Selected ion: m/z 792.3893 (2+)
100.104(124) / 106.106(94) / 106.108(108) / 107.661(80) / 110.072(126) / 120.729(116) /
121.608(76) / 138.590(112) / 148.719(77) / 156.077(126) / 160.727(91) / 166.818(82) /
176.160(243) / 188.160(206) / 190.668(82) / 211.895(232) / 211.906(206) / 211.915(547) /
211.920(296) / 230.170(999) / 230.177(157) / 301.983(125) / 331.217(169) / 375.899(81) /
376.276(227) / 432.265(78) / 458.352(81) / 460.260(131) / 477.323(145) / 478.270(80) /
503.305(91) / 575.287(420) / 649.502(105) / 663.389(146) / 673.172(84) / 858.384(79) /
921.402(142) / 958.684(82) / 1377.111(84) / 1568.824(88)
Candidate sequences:
  [+229.1629]-TEDSSGDGETK[+229.1629] (90%)
Modifications: a TMT 6/10/11-plex tag on the N-terminus and a TMT 6/10/11-plex tag on K11
Elemental formula: C58[13C]8H108N14[15N]2O28
Error: -5.5 ppm
Matched intensity: 37%
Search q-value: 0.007
Protein match: Brahma associated protein 155 kDa (mor, Q9VF03)
Protein's organism: Drosophila melanogaster
Measured neutral mass: 1582.764 Da
Peak labels: 376.276 [y1], 477.323 [y2], 663.389 [y4], 331.217 [b1], 460.260 [b2], 575.287 [b3], 921.402 [b7], 432.265 [a2], 230.170 [cleaved tag]

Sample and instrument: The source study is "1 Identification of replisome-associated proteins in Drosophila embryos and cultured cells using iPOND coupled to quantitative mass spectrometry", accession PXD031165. The sample material stems from Drosophila melanogaster. Conditions of this sample: material: whole embryos; time: 3-5 h after egg laying (post-MZT); extract: iPOND streptavidin pull-down of EdU-labelled nascent chromatin; multiplexed conditions: EdU pulse and thymidine chase replicates. Peptides were generated by digestion with trypsin. The fragmentation method was HCD.